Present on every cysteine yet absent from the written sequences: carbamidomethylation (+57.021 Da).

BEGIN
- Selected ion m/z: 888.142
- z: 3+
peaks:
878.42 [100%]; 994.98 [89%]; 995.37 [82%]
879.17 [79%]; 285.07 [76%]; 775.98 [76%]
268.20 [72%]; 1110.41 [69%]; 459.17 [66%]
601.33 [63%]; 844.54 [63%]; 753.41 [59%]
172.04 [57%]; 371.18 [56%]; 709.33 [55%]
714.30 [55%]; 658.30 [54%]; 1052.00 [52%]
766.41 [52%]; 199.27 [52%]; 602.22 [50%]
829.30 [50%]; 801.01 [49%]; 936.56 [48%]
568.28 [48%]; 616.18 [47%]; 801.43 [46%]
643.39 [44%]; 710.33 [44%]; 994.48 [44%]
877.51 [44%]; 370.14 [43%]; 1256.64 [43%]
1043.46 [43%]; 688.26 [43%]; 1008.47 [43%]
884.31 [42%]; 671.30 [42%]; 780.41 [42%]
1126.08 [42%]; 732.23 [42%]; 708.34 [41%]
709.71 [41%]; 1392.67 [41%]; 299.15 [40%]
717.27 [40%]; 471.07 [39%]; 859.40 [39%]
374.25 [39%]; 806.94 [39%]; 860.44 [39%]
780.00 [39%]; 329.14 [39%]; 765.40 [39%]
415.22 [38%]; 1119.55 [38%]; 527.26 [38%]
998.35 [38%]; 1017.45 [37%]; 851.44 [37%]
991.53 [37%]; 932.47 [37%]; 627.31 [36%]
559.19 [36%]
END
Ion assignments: [(172.04, "b2"), (285.07, "b3"), (370.14, "y3-H2O"), (459.17, "y4"), (643.39, "y6"), (753.41, "y13++"), (859.40, "y8-H2O"), (877.51, "y8"), (994.98, "y18++"), (1052.00, "y19++"), (1392.67, "y12")]
Top hit: NGLEFNPNSAIIHHQLAYALAQIK
ID confidence: highly likely
Modified residues: none; Theoretical neutral mass: 2661.4027 Da; Cleavages seen: 9 of 23; Protein match: TPR repeat (Tery_1499, Q115N9); Position in protein: 272-295

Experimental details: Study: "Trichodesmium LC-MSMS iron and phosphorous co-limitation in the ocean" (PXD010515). The sample was obtained from Trichodesmium erythraeum IMS101. Proteins extracted, embedded in polyacrylamide tube gel, reduced, alkylated, trypsin digested, peptides extracted; label-free LC-MS/MS on Orbitrap Fusion. Experimental condition: strain: IMS101. Protein digestion was performed with trypsin. The measurements were made on Orbitrap Fusion. Fragment tolerance: 0.5 m/z.